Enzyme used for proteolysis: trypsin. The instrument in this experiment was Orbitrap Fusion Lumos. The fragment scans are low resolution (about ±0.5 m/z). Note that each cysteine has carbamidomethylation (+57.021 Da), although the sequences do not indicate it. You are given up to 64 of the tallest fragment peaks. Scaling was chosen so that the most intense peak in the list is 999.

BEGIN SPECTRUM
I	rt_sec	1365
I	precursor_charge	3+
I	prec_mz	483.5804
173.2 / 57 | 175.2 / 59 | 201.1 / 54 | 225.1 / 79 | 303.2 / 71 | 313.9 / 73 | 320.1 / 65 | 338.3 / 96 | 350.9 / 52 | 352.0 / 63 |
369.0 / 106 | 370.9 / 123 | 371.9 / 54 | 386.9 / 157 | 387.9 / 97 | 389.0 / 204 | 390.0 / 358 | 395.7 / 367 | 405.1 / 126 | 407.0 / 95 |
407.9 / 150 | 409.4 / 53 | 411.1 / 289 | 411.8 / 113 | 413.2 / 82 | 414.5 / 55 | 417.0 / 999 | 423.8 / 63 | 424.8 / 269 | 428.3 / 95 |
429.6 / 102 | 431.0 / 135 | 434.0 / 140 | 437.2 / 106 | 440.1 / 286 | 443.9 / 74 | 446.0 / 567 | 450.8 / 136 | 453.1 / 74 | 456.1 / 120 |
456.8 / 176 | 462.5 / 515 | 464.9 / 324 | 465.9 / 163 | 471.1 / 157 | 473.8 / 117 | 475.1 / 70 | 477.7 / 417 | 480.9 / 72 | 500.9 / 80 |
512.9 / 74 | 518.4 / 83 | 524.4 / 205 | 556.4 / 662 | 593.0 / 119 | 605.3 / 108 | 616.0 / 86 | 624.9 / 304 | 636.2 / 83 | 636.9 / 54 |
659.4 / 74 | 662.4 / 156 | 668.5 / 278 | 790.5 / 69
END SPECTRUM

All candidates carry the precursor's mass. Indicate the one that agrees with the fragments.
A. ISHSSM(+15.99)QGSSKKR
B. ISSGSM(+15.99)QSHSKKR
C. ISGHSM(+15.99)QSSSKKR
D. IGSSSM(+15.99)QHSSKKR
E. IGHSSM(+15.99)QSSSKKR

Option A. Matches among the b and y ions: 17 for A, 9 for B, 11 for C, 8 for D and 9 for E.

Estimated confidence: 99%
Fragment annotation: 395.7 = y7++; 407.0 = b4-H2O; 417.0 = y11+++; 431.0 = y3; 446.0 = y12+++; 477.7 = prec-H2O+++; 512.9 = y9++; 556.4 = y10++; 605.3 = y5; 624.9 = y11++; 668.5 = y12++